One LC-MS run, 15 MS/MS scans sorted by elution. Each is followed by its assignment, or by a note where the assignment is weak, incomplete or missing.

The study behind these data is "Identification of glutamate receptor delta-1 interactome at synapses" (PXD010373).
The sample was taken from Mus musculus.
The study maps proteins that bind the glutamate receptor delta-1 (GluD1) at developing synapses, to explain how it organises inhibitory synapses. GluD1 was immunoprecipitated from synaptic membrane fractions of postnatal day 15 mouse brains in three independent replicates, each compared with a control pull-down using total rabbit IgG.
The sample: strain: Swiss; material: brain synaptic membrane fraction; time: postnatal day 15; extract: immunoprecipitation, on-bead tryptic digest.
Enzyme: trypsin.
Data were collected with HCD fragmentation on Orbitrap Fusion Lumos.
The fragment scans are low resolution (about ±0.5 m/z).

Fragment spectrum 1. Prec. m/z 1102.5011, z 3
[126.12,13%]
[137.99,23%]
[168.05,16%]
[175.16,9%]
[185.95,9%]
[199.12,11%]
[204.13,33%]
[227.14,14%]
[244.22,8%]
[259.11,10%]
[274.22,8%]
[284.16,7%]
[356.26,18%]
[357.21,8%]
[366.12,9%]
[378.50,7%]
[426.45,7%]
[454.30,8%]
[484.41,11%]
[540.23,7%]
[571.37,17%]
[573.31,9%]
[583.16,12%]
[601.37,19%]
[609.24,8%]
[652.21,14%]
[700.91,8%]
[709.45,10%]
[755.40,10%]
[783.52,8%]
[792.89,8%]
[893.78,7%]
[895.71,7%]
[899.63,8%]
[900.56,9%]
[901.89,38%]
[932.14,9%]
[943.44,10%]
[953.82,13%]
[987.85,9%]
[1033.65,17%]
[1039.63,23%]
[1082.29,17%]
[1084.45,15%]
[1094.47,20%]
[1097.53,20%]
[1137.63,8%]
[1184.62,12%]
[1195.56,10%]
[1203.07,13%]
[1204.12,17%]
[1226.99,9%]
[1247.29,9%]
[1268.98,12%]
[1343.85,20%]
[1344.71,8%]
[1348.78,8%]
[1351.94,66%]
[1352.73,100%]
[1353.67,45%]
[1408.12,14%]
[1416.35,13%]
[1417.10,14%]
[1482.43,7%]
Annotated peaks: nothing assigned
Candidate: none found
Measured neutral mass: 3304.481 Da

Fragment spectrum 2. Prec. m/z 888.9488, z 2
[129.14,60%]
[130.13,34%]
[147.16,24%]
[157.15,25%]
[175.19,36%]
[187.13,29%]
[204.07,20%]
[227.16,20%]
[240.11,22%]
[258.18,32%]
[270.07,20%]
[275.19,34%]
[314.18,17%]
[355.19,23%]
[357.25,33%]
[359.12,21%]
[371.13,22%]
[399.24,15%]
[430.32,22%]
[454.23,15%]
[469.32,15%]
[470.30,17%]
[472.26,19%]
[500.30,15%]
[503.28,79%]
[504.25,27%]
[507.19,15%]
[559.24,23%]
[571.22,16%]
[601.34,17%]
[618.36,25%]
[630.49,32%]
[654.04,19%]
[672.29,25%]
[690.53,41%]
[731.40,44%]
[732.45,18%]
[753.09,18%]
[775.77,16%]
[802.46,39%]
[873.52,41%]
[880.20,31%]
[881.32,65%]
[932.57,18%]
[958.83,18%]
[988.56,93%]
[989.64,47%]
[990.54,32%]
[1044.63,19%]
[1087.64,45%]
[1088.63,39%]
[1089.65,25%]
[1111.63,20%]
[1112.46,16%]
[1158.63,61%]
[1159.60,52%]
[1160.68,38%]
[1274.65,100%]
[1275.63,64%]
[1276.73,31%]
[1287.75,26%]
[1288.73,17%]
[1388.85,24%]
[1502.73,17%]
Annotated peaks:
* 147.16 = y1
* 275.19 = y2
* 503.28 = y4
* 618.36 = y5
* 270.07 = b2
* 1044.63 = b8
* 1274.65 = b10
* 1502.73 = b12
* 129.14 = y1-H2O
* 258.18 = y2-NH3
* 601.34 = y5-NH3
* 355.19 = a3
* 880.20 = precursor-H2O²⁺
* 504.25 = y4 M+1
* 1275.63 = b10 M+1
Candidate: IRLQEQIYDDPMQK, 85%
Elemental formula: C77H125N21O25S
Taxon: Mus musculus
Measured neutral mass: 1775.883 Da

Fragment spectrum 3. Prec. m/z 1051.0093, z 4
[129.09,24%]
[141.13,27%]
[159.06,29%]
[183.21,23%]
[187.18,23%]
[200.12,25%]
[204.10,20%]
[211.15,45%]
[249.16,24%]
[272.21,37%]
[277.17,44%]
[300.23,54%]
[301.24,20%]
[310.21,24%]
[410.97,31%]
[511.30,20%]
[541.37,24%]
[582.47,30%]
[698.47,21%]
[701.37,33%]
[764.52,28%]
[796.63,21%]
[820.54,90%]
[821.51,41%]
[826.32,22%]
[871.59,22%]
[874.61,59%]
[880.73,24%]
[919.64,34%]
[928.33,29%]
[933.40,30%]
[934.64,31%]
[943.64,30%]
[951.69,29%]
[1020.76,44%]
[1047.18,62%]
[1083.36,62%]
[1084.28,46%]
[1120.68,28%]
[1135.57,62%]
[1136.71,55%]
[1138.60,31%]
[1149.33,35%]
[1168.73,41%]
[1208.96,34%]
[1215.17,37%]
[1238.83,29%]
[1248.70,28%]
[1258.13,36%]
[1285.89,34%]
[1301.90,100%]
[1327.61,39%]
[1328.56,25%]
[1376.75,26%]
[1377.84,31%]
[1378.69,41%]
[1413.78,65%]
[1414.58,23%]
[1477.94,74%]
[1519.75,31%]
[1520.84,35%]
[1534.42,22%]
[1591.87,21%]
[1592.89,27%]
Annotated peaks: nothing assigned
Candidate: not identified
Measured neutral mass: 4200.008 Da

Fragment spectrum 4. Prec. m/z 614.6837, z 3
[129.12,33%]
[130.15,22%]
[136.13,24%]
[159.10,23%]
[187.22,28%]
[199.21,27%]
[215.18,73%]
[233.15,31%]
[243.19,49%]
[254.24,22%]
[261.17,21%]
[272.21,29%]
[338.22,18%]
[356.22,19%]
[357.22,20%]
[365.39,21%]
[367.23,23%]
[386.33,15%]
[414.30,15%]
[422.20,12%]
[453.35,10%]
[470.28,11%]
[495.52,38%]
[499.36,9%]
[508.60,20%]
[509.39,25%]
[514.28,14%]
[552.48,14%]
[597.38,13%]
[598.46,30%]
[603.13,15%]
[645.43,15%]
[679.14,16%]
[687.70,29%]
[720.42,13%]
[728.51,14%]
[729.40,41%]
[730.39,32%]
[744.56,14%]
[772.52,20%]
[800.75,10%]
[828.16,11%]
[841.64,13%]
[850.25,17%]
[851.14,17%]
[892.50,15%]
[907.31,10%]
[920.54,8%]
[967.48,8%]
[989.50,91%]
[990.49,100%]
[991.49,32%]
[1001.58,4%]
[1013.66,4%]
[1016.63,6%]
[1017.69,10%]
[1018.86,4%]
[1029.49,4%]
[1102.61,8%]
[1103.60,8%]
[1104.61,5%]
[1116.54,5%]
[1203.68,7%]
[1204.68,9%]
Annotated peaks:
* 729.40 = y6
* 365.39 = y6²⁺
* 892.50 = y7
* 989.50 = y8
* 495.52 = y8²⁺
* 1102.61 = y9
* 1203.68 = y10
* 687.70 = y12²⁺
* 800.75 = y14²⁺
* 243.19 = b2
* 356.22 = b3
* 357.22 = y3-H2O
* 338.22 = b3-H2O
* 215.18 = a2
* 136.13 = imm Y
Candidate: ELLLGLTLPYPEKEAR, 98%
Elemental formula: C85H140N20O25
Taxon: Mus musculus
Measured neutral mass: 1841.029 Da

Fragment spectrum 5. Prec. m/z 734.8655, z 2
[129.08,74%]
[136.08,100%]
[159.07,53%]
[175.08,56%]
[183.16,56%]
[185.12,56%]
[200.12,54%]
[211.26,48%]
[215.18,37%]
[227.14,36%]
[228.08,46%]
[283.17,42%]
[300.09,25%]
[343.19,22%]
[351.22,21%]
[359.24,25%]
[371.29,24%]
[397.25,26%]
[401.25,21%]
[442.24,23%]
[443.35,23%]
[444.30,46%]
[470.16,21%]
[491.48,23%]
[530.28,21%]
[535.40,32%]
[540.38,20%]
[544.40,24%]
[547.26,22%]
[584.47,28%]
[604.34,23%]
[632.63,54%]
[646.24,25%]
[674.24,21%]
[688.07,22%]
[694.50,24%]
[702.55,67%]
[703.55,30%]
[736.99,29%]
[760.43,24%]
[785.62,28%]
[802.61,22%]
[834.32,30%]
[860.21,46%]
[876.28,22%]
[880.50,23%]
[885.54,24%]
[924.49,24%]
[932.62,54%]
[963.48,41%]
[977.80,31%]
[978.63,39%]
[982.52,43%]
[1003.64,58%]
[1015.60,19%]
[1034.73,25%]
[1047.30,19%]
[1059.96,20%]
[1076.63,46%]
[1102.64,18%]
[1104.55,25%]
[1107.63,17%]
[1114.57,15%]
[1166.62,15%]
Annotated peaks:
* 175.08 = y1
* 978.63 = y7
* 200.12 = b2
* 491.48 = b4
* 1003.64 = b8
* 183.16 = b2-NH3
* 1114.57 = b9-NH3
* 136.08 = imm Y
Candidate: KAYKYAYDQYR, 35%
Measured neutral mass: 1467.716 Da

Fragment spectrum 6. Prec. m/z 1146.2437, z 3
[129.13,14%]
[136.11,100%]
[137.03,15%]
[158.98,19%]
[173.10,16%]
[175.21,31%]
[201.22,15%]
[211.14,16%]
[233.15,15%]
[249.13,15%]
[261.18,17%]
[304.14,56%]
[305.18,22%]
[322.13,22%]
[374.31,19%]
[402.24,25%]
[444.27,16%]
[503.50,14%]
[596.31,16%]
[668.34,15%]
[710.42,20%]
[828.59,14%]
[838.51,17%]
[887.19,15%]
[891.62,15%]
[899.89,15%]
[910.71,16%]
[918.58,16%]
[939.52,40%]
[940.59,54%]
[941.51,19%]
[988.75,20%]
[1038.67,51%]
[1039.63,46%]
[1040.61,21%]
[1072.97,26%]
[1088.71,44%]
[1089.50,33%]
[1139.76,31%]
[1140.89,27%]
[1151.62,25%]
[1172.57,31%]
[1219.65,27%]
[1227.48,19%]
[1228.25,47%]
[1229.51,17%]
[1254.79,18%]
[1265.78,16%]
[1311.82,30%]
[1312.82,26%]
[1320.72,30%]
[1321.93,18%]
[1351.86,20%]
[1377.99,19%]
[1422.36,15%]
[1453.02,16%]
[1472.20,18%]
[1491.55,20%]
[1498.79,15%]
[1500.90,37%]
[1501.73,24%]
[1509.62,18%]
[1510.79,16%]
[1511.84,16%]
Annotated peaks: nothing assigned
Candidate: no confident match
Measured neutral mass: 3435.709 Da

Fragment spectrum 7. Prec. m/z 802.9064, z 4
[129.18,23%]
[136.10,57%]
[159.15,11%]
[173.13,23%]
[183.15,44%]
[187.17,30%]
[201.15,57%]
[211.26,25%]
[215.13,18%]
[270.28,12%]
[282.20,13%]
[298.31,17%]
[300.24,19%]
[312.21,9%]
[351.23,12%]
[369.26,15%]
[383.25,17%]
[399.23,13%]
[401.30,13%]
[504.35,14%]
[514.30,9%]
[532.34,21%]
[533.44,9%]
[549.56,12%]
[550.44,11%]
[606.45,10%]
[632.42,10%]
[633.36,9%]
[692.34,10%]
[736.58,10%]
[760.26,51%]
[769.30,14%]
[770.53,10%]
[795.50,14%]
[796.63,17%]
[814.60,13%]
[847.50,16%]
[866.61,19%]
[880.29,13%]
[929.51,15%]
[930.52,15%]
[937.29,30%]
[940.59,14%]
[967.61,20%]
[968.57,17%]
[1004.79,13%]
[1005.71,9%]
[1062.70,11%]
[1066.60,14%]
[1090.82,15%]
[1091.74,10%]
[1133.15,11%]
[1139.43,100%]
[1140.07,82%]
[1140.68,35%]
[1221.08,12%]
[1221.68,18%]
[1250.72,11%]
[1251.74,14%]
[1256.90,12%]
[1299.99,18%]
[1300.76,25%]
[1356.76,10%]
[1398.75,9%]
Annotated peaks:
* 632.42 = y5
* 795.50 = y6
* 866.61 = y7
* 967.61 = y8
* 1066.60 = y9
* 1250.72 = y11
* 1004.79 = y18²⁺
* 1090.82 = y20²⁺
* 1139.43 = y21²⁺
* 1221.08 = y22²⁺
* 1299.99 = y24²⁺
* 201.15 = b2
* 300.24 = b3
* 401.30 = b4
* 769.30 = b8
* 129.18 = y1-H2O
* 183.15 = b2-H2O
* 282.20 = b3-H2O
* 383.25 = b4-H2O
* 173.13 = a2
* 136.10 = imm Y
Candidate: EAVTPLSAYPGDESVASHFALVTAYEDIKK, 90%
Elemental formula: C145H222N34O48
Taxon: Mus musculus
Measured neutral mass: 3207.596 Da

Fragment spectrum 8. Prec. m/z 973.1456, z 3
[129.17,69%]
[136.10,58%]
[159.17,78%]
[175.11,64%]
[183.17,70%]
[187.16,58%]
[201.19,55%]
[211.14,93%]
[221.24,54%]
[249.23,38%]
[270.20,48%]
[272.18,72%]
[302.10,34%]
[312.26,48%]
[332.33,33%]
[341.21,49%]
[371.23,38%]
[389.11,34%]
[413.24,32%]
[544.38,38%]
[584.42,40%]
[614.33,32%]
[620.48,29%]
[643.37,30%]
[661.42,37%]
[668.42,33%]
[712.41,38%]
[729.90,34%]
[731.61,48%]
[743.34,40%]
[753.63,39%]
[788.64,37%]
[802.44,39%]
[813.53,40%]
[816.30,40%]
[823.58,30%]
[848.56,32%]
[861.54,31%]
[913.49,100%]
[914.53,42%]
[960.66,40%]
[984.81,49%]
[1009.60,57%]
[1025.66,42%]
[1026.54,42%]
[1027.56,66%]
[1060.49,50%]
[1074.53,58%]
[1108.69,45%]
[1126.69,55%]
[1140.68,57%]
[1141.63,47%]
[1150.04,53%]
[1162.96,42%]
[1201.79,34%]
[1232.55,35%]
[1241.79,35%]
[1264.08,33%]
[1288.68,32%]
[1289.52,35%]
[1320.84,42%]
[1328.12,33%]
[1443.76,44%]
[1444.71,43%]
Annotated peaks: nothing assigned
Candidate: none found
Measured neutral mass: 2916.415 Da

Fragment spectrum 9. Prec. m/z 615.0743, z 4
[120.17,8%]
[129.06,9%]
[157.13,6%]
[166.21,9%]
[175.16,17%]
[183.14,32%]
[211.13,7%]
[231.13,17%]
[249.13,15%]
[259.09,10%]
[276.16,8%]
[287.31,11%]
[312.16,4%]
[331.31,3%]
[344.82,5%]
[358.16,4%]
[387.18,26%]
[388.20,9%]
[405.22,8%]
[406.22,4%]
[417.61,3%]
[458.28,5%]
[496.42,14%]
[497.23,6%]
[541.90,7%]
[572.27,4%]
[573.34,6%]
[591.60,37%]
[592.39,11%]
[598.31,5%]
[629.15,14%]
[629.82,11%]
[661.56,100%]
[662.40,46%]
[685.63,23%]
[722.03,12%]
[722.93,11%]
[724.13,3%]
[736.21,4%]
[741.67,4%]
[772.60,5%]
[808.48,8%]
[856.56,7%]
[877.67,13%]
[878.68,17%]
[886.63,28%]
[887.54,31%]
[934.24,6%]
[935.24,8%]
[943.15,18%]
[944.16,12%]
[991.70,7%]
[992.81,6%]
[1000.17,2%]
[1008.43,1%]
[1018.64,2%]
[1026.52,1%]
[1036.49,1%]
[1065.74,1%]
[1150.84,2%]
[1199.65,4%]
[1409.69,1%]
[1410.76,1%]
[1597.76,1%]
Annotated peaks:
* 175.16 = y1
* 331.31 = y2
* 166.21 = y2²⁺
* 231.13 = y3²⁺
* 344.82 = y5²⁺
* 1199.65 = y9
* 685.63 = y11²⁺
* 886.63 = y15²⁺
* 591.60 = y15³⁺
* 629.15 = y16³⁺
* 991.70 = y17²⁺
* 661.56 = y17³⁺
* 405.22 = b3
* 629.82 = b12²⁺
* 157.13 = y1-H2O
* 877.67 = y15-H2O²⁺
* 259.09 = b2-H2O
* 387.18 = b3-H2O
* 458.28 = b4-H2O
* 249.13 = a2
* 287.31 = y4²⁺ or b5²⁺
* 943.15 = b17²⁺ or y16²⁺
* 120.17 = imm F
Candidate: EFQAPIGSEEGLRLLEDLERR, 99%
Elemental formula: C106H173N31O36
Taxon: Mus musculus
Measured neutral mass: 2456.268 Da

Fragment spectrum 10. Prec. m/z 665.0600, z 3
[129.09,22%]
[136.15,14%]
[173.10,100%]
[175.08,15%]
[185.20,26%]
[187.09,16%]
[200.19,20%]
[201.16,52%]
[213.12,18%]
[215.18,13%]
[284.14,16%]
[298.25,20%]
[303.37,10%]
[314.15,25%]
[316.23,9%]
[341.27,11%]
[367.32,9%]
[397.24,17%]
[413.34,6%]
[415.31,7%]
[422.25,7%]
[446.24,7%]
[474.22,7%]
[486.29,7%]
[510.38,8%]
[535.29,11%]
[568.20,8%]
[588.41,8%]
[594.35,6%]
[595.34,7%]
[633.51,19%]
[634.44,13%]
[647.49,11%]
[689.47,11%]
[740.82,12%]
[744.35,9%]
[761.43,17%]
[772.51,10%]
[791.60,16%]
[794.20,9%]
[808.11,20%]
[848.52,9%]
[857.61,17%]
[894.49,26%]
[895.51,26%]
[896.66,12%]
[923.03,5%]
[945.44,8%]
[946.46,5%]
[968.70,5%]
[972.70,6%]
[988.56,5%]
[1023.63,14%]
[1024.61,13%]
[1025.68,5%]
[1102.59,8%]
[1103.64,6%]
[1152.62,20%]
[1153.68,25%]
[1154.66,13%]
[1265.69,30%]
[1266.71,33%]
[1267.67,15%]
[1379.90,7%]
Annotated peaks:
* 422.25 = y3
* 535.29 = y4
* 634.44 = y5
* 894.49 = y7
* 1023.63 = y8
* 1152.62 = y9
* 1265.69 = y10
* 633.51 = y10²⁺
* 740.82 = y12²⁺
* 201.16 = b2
* 314.15 = b3
* 413.34 = b4
* 129.09 = y1-H2O
* 173.10 = a2
* 136.15 = imm Y
Candidate: SLIVTTILEEPYVLFKK, 99%
Elemental formula: C96H157N19O26
Taxon: Mus musculus
Measured neutral mass: 1992.158 Da

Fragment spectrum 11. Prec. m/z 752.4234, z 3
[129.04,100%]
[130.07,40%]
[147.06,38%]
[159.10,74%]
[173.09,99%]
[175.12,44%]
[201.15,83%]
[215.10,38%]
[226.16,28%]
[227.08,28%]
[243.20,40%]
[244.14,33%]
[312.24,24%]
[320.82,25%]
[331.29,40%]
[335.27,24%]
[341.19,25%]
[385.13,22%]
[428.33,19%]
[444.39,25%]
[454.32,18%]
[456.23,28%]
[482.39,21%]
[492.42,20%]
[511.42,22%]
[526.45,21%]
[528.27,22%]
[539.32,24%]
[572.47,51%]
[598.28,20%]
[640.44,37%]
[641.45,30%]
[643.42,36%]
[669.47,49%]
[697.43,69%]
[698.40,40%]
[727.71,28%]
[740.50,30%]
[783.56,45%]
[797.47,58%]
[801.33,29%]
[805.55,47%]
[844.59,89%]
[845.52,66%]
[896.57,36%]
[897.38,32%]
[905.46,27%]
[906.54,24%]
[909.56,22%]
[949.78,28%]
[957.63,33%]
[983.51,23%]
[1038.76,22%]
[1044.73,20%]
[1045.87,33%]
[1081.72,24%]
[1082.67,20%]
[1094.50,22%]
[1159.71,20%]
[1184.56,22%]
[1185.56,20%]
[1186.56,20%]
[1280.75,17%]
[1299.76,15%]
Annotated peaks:
* 147.06 = y1
* 331.29 = y3
* 444.39 = y4
* 640.44 = y6
* 320.82 = y6²⁺
* 697.43 = y7
* 844.59 = y8
* 957.63 = y9
* 1044.73 = y10
* 1159.71 = y11
* 243.20 = b2
* 983.51 = b9
* 492.42 = b9²⁺
* 227.08 = y2-NH3
* 526.45 = y5-NH3
* 1280.75 = b12-H2O
* 215.10 = a2
* 226.16 = y2-H2O or b2-NH3
* 698.40 = y7 M+1
Candidate: IEKLPSISDLDSIFGPVLSPK, 99%
Elemental formula: C104H171N23O32
Taxon: Mus musculus
Measured neutral mass: 2254.248 Da

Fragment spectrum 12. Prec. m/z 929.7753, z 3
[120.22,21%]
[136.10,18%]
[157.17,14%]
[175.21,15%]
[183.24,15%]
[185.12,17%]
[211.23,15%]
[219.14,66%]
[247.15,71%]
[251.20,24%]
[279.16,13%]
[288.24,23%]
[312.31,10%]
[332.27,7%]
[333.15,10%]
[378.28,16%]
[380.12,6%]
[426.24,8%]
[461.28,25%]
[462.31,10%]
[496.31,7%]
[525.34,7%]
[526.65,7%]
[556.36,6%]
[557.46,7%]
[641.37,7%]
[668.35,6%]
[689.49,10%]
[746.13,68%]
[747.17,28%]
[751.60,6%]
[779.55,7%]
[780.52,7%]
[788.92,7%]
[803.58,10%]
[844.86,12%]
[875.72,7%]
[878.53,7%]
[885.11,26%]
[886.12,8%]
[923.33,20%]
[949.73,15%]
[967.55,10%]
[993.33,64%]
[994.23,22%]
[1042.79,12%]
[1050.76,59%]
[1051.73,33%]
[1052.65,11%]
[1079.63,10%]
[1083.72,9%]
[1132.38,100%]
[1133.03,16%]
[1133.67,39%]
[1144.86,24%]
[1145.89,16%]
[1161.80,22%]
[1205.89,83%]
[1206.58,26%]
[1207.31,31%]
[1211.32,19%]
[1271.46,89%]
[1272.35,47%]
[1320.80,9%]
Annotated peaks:
* 175.21 = y1
* 333.15 = y3
* 461.28 = y4
* 923.33 = y8
* 526.65 = y9²⁺
* 746.13 = y13²⁺
* 885.11 = y15²⁺
* 949.73 = y16²⁺
* 993.33 = y17²⁺
* 1050.76 = y18²⁺
* 1132.38 = y19²⁺
* 1205.89 = y20²⁺
* 1271.46 = y21²⁺
* 1320.80 = y22²⁺
* 247.15 = b2
* 378.28 = b3
* 525.34 = b4
* 157.17 = y1-H2O
* 967.55 = b16-H2O²⁺
* 219.14 = a2
* 689.49 = y6 or y12²⁺
* 803.58 = y14²⁺ or b13-H2O²⁺
* 120.22 = imm F
* 136.10 = imm Y
* 462.31 = y4 M+1
Candidate: FVMFYDSEYDIRGLQSFLDQASR, 99%
Elemental formula: C126H183N31O39S
Taxon: Mus musculus
Measured neutral mass: 2786.304 Da

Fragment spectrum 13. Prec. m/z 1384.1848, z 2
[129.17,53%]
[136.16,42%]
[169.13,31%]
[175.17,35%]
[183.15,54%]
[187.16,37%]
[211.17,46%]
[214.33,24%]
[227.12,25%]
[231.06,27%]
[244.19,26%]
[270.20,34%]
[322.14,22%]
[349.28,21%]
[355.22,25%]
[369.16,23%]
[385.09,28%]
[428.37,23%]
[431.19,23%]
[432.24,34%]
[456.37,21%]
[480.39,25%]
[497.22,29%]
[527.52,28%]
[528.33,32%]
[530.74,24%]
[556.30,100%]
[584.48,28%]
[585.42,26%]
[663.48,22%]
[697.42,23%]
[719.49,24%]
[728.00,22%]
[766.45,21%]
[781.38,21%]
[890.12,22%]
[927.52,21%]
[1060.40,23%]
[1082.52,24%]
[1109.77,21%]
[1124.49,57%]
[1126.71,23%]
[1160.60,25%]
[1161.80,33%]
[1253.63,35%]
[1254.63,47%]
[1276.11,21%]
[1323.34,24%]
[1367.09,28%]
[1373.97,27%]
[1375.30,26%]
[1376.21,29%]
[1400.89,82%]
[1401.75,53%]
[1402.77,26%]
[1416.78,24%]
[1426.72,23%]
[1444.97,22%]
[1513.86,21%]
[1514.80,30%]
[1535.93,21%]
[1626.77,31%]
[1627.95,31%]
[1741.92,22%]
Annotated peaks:
* 175.17 = y1
* 556.30 = y5
* 719.49 = y6
* 1253.63 = y10
* 1400.89 = y11
* 1513.86 = y12
* 1626.77 = y13
* 927.52 = y15²⁺
* 1254.63 = b11
* 1514.80 = b13
* 270.20 = y2-H2O
* 432.24 = b4-H2O
* 766.45 = b7-NH3
* 1124.49 = y9 or b10-NH3
* 1375.30 = precursor-H2O²⁺
* 136.16 = imm Y
* 1401.75 = y11 M+1
* 1627.95 = y13 M+1
Candidate: QSFSLYGMQVLLFENQYYPNGIR, 90%
Elemental formula: C128H187N31O36S
Taxon: Mus musculus
Measured neutral mass: 2766.355 Da

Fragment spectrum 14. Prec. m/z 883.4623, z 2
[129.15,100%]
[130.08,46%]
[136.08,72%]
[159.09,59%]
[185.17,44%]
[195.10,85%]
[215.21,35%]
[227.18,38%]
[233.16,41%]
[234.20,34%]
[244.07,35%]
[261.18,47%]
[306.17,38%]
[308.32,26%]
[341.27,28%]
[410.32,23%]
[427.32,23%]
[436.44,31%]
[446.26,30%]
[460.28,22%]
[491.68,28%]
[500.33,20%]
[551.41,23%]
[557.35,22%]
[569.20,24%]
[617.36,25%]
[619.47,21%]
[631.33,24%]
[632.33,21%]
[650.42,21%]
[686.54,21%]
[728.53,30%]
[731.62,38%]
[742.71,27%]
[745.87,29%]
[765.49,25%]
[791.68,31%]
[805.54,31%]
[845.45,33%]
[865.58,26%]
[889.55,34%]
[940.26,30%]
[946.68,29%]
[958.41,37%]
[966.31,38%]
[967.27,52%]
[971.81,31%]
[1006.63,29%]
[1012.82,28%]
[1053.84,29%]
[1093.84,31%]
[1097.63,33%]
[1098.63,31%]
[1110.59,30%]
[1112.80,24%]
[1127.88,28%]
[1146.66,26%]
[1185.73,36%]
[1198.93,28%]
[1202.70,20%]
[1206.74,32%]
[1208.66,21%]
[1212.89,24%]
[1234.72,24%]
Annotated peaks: nothing assigned
Candidate: unidentified
Measured neutral mass: 1764.910 Da

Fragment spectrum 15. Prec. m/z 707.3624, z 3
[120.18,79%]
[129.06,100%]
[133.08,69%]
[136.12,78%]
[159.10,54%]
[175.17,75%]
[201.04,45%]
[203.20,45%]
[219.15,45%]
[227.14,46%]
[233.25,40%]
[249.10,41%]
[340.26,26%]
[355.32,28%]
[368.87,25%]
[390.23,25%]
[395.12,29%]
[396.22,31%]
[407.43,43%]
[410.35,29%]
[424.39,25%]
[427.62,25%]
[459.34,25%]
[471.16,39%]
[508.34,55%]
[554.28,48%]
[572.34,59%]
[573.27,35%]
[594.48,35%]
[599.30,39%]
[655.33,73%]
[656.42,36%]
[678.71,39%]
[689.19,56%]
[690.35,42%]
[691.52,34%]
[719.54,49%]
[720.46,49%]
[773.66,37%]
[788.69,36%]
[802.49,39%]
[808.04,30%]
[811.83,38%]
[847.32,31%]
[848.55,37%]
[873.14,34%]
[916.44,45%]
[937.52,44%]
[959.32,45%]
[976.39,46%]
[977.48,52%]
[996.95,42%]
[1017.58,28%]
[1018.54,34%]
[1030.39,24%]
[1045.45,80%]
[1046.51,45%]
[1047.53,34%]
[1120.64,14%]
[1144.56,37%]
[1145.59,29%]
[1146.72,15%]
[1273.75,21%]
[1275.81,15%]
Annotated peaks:
* 407.43 = y3
* 508.34 = y4
* 655.33 = y5
* 802.49 = y6
* 916.44 = y7
* 1045.45 = y8
* 1144.56 = y9
* 1273.75 = y10
* 471.16 = b5
* 572.34 = b6
* 719.54 = b7
* 847.32 = b8
* 424.39 = b8²⁺
* 976.39 = b9
* 129.06 = y1-H2O
* 390.23 = y3-NH3
* 340.26 = b4-H2O
* 120.18 = imm F
* 656.42 = y5 M+1
* 1046.51 = y8 M+1
* 1145.59 = y9 M+1
Candidate: DGKGLTFQEVENFFTFLK, 99%
Elemental formula: C100H146N22O29
Taxon: Mus musculus
Measured neutral mass: 2119.065 Da